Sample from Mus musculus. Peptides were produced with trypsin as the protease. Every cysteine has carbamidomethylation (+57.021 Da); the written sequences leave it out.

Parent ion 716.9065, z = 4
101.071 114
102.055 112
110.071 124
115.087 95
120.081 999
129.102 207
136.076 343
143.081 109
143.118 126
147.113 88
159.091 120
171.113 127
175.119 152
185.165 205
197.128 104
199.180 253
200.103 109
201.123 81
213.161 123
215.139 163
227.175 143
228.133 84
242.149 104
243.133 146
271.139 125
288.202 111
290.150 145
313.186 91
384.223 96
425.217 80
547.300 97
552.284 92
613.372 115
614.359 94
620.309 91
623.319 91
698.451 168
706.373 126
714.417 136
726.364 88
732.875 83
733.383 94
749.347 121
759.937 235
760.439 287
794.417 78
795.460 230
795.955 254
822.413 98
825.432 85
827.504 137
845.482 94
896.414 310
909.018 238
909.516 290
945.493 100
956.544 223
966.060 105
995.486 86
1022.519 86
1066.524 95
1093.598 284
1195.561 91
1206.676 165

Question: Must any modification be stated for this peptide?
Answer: None to report.

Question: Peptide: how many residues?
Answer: It has 28 residues.

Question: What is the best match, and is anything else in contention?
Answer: AAFYVAAQLLGAVAGAAILHEITPVEIR (99%)

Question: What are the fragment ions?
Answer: {"F immonium": 120.081, "Y immonium": 136.076, "y18^2 13C": 909.516, "y14^2 13C": 760.439, "y9": 1093.598, "y15^2 13C": 795.955, "LL-28 internal": 199.180, "y18^2": 909.018, "y14^2": 759.937, "y15^2": 795.460, "y8": 956.544, "y10": 1206.676, "IT internal": 215.139, "y1": 175.119, "b3": 290.150, "LL internal": 227.175, "y7": 827.504, "y6": 714.417, "VA internal": 171.113, "VA-28 internal": 143.118, "AAQ internal": 271.139, "H immonium": 110.071, "y5": 613.372, "Q immonium": 101.071, "E immonium": 102.055, "y2": 288.202, "b2": 143.081, "AQ internal": 200.103, "PV internal": 197.128, "QL internal": 242.149, "b8": 822.413, "y9^2": 547.300, "AAQL internal": 384.223, "a2": 115.087, "b5": 552.284, "AQL internal": 313.186, "b6": 623.319, "GAV internal": 228.133, "a8": 794.417}
Looks chimeric with: ELSSVDLVIEAVFEDMNLK (3+), giving y1 147.113, b2 243.133, y5 620.309, y6 749.347, y7 896.414, y8 995.486, y9 1066.524, y10 1195.561